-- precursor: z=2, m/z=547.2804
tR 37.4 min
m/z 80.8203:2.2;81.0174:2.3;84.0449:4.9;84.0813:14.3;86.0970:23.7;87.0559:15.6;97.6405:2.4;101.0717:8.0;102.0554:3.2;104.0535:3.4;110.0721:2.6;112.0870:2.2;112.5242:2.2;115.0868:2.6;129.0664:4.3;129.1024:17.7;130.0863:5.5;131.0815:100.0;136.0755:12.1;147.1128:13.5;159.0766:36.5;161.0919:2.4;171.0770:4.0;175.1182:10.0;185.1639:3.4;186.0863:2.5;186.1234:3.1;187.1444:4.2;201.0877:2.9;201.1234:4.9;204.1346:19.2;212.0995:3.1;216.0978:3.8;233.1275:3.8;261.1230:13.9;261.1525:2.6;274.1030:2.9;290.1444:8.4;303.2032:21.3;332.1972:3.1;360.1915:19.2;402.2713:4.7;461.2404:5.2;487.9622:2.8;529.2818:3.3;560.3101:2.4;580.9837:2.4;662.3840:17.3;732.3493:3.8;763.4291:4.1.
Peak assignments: 147.1128 y1; 204.1346 y2; 303.2032 y3; 402.2713 y4; 662.3840 y6; 763.4291 y7; 159.0766 b2; 216.0978 b3; 129.1024 y1-18; 130.0863 y1-17; 186.1234 y2-18; 131.0815 a2; 101.0717 internal AG-28; 129.0664 internal AG; 233.1275 internal PY-28; 261.1230 internal PY; 274.1030 internal GDT; 360.1915 internal PYV; 461.2404 internal TPYV; 84.0813 K-17 immonium; 136.0755 Y immonium
Hits:
1. SAGDTPYVVGK [confident, 99%]
Mass error: +1.0 ppm | Explained intensity: 71% | Bonds covered: 8 of 10 | Observed mass: 1092.546 Da

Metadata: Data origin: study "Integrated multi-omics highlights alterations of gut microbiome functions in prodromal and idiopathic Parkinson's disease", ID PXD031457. The sample: organism: human gut metagenome; material: feces. The proteins underwent trypsin digestion. Recorded on Q Exactive HF.